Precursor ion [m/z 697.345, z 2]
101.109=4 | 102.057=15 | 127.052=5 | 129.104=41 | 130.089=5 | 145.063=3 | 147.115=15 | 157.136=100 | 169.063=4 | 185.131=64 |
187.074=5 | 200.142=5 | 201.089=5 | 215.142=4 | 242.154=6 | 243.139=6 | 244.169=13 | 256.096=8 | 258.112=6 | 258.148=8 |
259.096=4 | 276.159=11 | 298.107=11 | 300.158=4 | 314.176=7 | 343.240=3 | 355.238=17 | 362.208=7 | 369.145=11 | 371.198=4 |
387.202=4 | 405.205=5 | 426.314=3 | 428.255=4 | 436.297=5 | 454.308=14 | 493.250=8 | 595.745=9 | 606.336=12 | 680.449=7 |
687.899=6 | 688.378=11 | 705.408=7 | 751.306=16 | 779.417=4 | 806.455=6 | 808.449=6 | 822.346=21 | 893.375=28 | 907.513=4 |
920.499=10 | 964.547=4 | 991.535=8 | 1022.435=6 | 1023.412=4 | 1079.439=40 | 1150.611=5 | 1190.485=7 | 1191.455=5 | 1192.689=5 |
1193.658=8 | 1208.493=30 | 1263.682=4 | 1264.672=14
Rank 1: GSEEANTVLMNTK
Probability: 0.90
Lower-ranked matches: none
Mods: none
Formula: C56H96N16O23S
Theoretical neutral mass: 1392.6555 Da
Share of listed intensity explained: 23%
Backbone bonds with an ion: 9 of 12
Taxon: Carnobacterium maltaromaticum
Interpreted peaks: y1 = 147.115, y3 = 362.208, y4 = 493.250, y5 = 606.336, y6 = 705.408, y7 = 806.455, y8 = 920.499, y9 = 991.535, b2 = 145.063, y1-H2O = 129.104, y1-NH3 = 130.089, y6-NH3 = 688.378, b2-H2O = 127.052, b3-H2O = 256.096, imm. K = 101.109, imm. E = 102.057

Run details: Recorded for this sample: material: bacterial cells; medium: meat simulation medium; time: exponential growth phase. Proteins were subjected to digestion with trypsin. The spectra come from Q Exactive HF-X, and fragmentation was by HCD.